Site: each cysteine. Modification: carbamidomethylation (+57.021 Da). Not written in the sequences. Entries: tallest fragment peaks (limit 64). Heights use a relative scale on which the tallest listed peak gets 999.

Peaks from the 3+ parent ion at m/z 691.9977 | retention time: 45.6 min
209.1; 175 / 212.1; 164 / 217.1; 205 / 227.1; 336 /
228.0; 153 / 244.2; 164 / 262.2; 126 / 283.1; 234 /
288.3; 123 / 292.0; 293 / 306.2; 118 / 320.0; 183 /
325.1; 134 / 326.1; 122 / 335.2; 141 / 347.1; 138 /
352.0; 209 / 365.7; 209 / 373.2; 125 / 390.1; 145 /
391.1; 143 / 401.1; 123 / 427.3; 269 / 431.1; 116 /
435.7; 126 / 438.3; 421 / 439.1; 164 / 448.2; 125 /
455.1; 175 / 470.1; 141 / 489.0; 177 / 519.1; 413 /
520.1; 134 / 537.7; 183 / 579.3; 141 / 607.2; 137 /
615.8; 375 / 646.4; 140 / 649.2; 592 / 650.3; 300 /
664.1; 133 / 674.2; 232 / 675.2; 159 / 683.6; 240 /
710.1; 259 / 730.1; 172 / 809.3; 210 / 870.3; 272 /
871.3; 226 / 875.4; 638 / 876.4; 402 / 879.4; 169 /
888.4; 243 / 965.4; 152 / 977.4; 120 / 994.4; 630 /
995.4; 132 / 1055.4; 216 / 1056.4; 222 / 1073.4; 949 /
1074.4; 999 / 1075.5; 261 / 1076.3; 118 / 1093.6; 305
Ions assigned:
- y2, 306.2
- y3 2+, 227.1
- y5, 649.2
- y5 2+, 325.1
- y7, 875.4
- y7 2+, 438.3
- y9, 1073.4
- b3, 347.1
- b5, 519.1
- b9, 888.4
- y9-NH3, 1056.4
- b9-H2O, 870.3
- b9-H2O 2+, 435.7
- b7 or y13 2+, 730.1
- b5 iso1, 520.1
- y5 iso1, 650.3
- y7 iso1, 876.4
Top hit: AQM[+15.9949]GDPNASIPTPEPVFMR, 99%
PTMs: oxidation on M3
Molecular formula: C89H140N24O29S2
Precursor mass error: +2.6 ppm
Matched intensity: 37%
Bonds covered: 8 of 18
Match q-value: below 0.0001
Protein: Urease subunit alpha (ureC, P77837)
Residues: 458-476
Taxon: Bacillus subtilis

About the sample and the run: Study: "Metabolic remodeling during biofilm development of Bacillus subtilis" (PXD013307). Biological source: Bacillus subtilis subsp. subtilis NCIB 3610 = ATCC 6051 = DSM 10. Conditions of this sample: strain: NCIB 3610; material: pellicle biofilm cells; time: 28 h. The sample was digested using trypsin. Precursor fragmentation: HCD. Fragment masses are of low resolution, good to about 0.5 m/z.